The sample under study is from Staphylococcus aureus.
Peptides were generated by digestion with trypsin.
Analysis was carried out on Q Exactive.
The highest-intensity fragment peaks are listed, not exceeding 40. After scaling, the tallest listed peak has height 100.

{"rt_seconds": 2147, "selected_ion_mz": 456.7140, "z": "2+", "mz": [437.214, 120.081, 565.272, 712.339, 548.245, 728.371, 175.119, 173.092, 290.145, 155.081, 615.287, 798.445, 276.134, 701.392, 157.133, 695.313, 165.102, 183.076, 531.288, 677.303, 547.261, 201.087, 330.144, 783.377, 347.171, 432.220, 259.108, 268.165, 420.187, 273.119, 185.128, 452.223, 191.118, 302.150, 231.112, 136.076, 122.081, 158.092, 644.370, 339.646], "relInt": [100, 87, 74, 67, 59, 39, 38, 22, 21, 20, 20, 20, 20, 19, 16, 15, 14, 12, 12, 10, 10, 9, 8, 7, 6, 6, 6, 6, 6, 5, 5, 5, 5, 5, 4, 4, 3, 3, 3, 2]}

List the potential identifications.
EAFQFDR [99%]

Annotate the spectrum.
120.081: imm. F, 158.092: y1-NH3, 173.092: a2, 175.119: y1, 183.076: b2-H2O, 201.087: b2, 273.119: y2-NH3, 276.134: internal FQ, 290.145: y2, 330.144: b3-H2O, 347.171: internal AFQ, 420.187: y3-NH3, 437.214: y3, 547.261: y4-H2O, 548.245: y4-NH3, 565.272: y4, 695.313: y5-NH3, 712.339: y5, 783.377: y6

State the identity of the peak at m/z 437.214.
The ion observed at m/z 437.214 is y3. It represents the last 3 residues (FDR), charge 1+.